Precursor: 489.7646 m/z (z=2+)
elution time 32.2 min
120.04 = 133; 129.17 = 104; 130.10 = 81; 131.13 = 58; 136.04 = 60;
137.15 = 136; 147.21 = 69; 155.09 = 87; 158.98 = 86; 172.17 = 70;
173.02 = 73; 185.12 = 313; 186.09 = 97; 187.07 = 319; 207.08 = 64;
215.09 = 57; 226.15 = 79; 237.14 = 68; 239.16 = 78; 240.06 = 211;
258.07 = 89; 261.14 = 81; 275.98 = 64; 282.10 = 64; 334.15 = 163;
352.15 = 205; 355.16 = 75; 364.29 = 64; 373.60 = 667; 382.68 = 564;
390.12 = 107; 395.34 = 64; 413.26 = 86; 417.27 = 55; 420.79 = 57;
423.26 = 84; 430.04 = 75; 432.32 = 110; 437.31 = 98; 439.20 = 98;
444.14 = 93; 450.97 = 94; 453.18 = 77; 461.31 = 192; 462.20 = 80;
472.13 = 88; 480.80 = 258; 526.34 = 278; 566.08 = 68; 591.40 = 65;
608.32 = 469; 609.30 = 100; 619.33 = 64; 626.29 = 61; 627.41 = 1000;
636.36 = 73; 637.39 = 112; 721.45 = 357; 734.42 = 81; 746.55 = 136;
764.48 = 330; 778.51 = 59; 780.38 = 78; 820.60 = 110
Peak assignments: 185.12 is y1+, 187.07 is a2+, 215.09 is b2+, 282.10 is y2-H2O+, 334.15 is b3-H2O+, 352.15 is b3+, 382.68 is y6++, 395.34 is y3-H2O+, 413.26 is y3+, 432.32 is y7++, 453.18 is b4+, 480.80 is parent-H2O++, 526.34 is y4+, 627.41 is y5+, 764.48 is y6+
Peptide candidates: {"DVHTLLDR[+10.0083]": "99%"}
PTMs: a heavy SILAC label on R8; Formula: C35[13C]6H69N9[15N]4O14; Calculated mass: 977.5170 Da; Mass error: -2.4 ppm; Cleavages seen: 6 of 7; Organism: Homo sapiens; Residues whose order the peaks leave open: L6-D7

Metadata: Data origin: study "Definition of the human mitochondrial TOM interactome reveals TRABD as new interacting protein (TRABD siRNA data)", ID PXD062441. Taxonomy: Homo sapiens. Recorded for this sample: strain: HEK293 Flp-In T-REx; material: whole cell lysate; medium: SILAC DMEM high glucose with 10% dialyzed FBS; time: 72 h after siRNA transfection; silac mix: TRABD siRNA versus non-targeting siRNA. Digestion was done with trypsin. The mass spectrometer used was Orbitrap Ascend, with HCD as the fragmentation method. Expect fragment mass errors of up to 0.5 m/z.